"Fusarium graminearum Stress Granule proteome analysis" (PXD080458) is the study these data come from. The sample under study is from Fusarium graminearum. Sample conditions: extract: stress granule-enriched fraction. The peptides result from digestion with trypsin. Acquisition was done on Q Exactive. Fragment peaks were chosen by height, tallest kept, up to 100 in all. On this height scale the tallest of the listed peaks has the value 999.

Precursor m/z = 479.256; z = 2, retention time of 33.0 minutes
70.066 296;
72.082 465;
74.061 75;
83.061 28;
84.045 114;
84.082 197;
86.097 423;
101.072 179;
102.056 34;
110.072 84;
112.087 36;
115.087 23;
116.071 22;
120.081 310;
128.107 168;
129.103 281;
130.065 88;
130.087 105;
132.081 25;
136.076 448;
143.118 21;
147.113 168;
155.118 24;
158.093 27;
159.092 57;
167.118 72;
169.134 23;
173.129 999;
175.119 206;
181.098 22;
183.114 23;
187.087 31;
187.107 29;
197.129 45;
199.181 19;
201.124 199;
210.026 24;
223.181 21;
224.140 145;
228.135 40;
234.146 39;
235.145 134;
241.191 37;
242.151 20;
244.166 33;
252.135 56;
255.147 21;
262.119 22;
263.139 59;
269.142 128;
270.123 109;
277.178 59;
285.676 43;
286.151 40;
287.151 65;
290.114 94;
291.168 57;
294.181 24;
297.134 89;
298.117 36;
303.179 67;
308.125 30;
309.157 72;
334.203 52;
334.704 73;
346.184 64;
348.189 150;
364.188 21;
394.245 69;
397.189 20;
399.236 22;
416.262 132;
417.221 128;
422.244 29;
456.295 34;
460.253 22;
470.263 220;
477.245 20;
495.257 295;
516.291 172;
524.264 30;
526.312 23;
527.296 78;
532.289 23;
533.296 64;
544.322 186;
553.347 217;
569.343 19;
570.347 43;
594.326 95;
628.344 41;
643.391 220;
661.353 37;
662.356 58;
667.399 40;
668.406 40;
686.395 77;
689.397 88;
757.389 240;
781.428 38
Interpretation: TVYVFGGSK
Probability: 99%
Mods: none | Elemental formula: C45H68N10O13 | Theoretical neutral mass: 956.4967 Da | Matched intensity: 42% | Taxon: Gibberella zeae | Residues whose order the peaks leave open: T1-V2
Matched peaks: immonium V (72.082) | a1 (74.061) | immonium K-NH3 (84.082) | immonium F (120.081) | y1-H2O (129.103) | y1-NH3 (130.087) | immonium Y (136.076) | y1 (147.113) | a2 (173.129) | b2-H2O (183.114) | b2 (201.124) | y2 (234.146) | internal FGG (262.119) | y3 (291.168) | y4 (348.189) | b3 (364.188) | y5-H2O (477.245) | y5 (495.257) | y6 (594.326) | y7 (757.389)